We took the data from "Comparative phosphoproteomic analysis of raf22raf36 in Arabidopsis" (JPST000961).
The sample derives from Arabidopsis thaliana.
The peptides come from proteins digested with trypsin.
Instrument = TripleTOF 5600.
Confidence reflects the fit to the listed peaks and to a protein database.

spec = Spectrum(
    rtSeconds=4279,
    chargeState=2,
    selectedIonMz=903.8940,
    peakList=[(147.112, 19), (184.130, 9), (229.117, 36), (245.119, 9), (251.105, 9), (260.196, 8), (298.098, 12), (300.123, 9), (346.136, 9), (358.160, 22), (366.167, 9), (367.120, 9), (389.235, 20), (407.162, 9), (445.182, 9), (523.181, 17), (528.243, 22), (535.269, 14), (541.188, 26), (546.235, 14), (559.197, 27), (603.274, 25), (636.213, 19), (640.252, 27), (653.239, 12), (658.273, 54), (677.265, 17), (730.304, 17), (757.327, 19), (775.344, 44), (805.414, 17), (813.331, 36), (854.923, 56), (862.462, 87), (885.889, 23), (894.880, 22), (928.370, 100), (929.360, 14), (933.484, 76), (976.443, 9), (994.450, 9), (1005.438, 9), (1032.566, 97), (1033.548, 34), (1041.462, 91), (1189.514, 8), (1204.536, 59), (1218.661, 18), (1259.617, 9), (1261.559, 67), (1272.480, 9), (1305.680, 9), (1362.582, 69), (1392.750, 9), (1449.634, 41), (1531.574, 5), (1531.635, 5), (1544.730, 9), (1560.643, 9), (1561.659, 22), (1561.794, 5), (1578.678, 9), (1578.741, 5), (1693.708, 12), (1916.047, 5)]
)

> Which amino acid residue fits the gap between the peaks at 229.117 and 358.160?
It works out to 129.043, which fits glutamate (E) (residue mass 129.043).

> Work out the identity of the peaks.
ion	m/z
y1	147.112
b2	229.117
b3	358.160
int(YDQ)	407.162
b5-18	528.243
b5	546.235
b6	603.274
y6	813.331
parent-18^2	894.880
y7	928.370
b9-18	976.443
b9	994.450
y8	1041.462
y9	1204.536
y10	1261.559
y11	1362.582
y12	1449.634
b13	1531.635
y13-18	1560.643
y13-17	1561.659
y13	1578.678
y14	1693.708

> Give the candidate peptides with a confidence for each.
LDESTGYIDYDQMEK
Confidence: confident

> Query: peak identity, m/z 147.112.
That's y1 at m/z 147.112, in other words the last residue (K), charge 1+.

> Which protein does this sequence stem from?
Serine hydroxymethyltransferase 1, mitochondrial (SHM1, Q9SZJ5), residues 203 to 217 (shared; other genes: 2).

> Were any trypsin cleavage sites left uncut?
There are none.